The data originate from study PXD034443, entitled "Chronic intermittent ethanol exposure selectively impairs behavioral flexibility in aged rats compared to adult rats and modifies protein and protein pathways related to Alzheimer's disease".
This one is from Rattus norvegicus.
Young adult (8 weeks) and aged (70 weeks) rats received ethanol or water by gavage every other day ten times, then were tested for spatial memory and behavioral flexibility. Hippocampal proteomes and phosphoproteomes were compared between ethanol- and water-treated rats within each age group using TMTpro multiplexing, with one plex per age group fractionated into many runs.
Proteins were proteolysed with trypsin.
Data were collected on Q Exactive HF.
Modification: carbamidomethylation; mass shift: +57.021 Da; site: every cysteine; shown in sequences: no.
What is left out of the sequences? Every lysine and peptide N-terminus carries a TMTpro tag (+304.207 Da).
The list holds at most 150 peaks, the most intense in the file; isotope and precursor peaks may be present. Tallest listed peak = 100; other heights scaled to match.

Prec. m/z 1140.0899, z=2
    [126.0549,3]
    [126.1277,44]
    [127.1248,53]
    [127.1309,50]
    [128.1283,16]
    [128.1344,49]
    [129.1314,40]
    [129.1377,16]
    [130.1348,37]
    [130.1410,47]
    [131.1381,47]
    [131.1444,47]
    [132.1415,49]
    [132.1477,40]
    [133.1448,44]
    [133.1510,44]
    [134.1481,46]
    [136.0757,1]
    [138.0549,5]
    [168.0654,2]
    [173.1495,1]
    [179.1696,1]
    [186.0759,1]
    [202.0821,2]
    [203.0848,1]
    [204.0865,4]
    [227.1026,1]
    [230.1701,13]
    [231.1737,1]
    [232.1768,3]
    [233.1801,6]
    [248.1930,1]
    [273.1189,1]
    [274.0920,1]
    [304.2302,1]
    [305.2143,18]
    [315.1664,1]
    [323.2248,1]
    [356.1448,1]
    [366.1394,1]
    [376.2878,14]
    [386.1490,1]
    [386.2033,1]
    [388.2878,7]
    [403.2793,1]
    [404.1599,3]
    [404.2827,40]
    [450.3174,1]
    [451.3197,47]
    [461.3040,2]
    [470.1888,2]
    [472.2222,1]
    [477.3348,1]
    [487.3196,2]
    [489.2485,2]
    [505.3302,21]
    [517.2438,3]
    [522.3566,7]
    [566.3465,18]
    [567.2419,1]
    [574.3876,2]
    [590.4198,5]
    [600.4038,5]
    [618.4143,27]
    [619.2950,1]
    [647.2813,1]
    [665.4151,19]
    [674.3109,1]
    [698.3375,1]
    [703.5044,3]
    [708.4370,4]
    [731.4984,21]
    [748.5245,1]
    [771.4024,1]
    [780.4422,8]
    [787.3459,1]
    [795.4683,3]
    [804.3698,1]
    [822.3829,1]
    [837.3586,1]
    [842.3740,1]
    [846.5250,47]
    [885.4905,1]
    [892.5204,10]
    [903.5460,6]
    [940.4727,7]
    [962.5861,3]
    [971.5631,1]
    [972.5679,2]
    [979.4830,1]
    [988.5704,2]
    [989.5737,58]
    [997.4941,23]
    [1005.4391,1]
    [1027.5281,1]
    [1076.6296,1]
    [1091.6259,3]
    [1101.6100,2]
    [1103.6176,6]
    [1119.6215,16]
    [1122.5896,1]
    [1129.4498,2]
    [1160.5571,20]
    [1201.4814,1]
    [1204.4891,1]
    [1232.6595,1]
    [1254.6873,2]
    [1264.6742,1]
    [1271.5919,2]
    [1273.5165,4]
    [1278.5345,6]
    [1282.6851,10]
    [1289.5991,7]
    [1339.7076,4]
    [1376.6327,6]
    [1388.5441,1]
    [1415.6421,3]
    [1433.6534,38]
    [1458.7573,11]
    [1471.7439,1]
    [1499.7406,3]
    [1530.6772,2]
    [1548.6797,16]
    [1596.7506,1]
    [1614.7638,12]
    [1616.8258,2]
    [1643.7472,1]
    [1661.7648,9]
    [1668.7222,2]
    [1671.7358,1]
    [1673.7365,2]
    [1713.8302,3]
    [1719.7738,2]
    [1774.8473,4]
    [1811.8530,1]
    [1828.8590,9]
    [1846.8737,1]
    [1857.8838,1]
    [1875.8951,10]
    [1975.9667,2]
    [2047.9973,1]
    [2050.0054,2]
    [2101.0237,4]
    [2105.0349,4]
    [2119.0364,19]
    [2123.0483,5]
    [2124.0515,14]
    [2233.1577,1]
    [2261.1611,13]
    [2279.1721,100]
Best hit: VTLLDGSEYGCDVDK
Chance of being right: 0.99
PTMs: only the fixed ones
Precursor error: +0.2 ppm
Cleavages seen: 14 of 14
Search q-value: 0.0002
Precursor neutral mass: 2278.165 Da
Fragment annotation:
- parent, 2279.1721
- reporter ion, 127.1248
- reporter ion, 127.1309
- reporter ion, 128.1344
- reporter ion, 132.1415
- b5, 846.5250
- reporter ion, 131.1444
- reporter ion, 130.1410
- reporter ion, 131.1381
- y1, 451.3197
- reporter ion, 134.1481
- reporter ion, 133.1510
- reporter ion, 126.1277
- reporter ion, 133.1448
- reporter ion, 132.1477
- b1, 404.2827
- reporter ion, 129.1314
- y10, 1433.6534
- reporter ion, 130.1348
- b3, 618.4143
- y6, 997.4941
- b2, 505.3302
- b4, 731.4984
- y7, 1160.5571
- y3, 665.4151
- y2, 566.3465
- tag ion, 305.2143
- b8, 1119.6215
- reporter ion, 129.1377
- reporter ion, 128.1283
- y11, 1548.6797
- a1, 376.2878
- b12, 1614.7638
- b9, 1282.6851
- y14, 1875.8951
- b14, 1828.8590
- y12, 1661.7648
- y4, 780.4422
- y8, 1289.5991
- y5, 940.4727
- b6, 903.5460
- y9, 1376.6327
- b3-H2O, 600.4038
- a3, 590.4198
- y13, 1774.8473
- b10, 1339.7076
- b13, 1713.8302
- a8, 1091.6259
- a4, 703.5044
- b11, 1499.7406
- y10-H2O, 1415.6421
- b2-H2O, 487.3196
- a9, 1254.6873
- b7-H2O, 972.5679
- b8-H2O, 1101.6100
- y8-H2O, 1271.5919
- y11-H2O, 1530.6772
- y14-H2O, 1857.8838
- a11, 1471.7439
- y12-H2O^2, 822.3829
- b12-H2O, 1596.7506
- y12-H2O, 1643.7472
- y6-H2O, 979.4830
- b9-H2O, 1264.6742
- imm. Y, 136.0757
- a2, 477.3348